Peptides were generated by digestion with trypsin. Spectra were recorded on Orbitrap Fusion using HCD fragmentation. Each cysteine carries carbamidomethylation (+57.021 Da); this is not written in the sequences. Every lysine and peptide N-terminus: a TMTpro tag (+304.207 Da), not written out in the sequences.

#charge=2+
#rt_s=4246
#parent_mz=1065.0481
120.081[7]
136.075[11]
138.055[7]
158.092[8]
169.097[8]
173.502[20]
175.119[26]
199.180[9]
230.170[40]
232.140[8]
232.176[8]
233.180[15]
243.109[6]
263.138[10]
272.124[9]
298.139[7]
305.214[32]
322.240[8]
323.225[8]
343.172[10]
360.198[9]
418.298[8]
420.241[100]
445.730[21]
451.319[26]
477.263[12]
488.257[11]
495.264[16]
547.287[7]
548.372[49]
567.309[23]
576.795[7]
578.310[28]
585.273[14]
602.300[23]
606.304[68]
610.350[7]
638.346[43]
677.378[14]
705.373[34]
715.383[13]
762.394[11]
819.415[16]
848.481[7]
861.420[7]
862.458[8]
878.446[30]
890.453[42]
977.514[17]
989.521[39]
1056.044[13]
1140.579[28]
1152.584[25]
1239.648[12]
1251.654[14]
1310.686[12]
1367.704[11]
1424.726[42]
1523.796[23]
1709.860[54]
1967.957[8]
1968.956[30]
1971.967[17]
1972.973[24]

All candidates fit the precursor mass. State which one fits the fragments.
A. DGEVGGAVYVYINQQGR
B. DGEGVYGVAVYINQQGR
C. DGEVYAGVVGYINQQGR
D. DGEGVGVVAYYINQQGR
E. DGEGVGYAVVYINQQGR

Candidate A. The number of matched b and y ions is 25 for A, 17 for B, 17 for C, 17 for D and 19 for E.

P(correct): 99%
Explained peaks: 175.119 -> y1 +R, 232.140 -> y2 +G, 360.198 -> y3 +Q, 488.257 -> y4 +Q, 602.300 -> y5 +N, 715.383 -> y6 +I, 878.446 -> y7 +Y, 977.514 -> y8 +V, 1140.579 -> y9 +Y, 1239.648 -> y10 +V, 1310.686 -> y11 +A, 1367.704 -> y12 +G, 1424.726 -> y13 +G, 1523.796 -> y14 +V, 1709.860 -> y16 +GE, 420.241 -> b1 +D, 477.263 -> b2 +G, 606.304 -> b3 +E, 705.373 -> b4 +V, 762.394 -> b5 +G, 819.415 -> b6 +G, 890.453 -> b7 +A, 989.521 -> b8 +V, 1152.584 -> b9 +Y, 1251.654 -> b10 +V, 158.092 -> y1-NH3, 343.172 -> y3-NH3, 585.273 -> y5-NH3, 861.420 -> y7-NH3, 578.310 -> a3, 677.378 -> a4, 862.458 -> a7, 1056.044 -> prec-H2O^2, 243.109 -> int NQ, 263.138 -> int VY, 136.075 -> imm(Y), 305.214 -> cleaved tag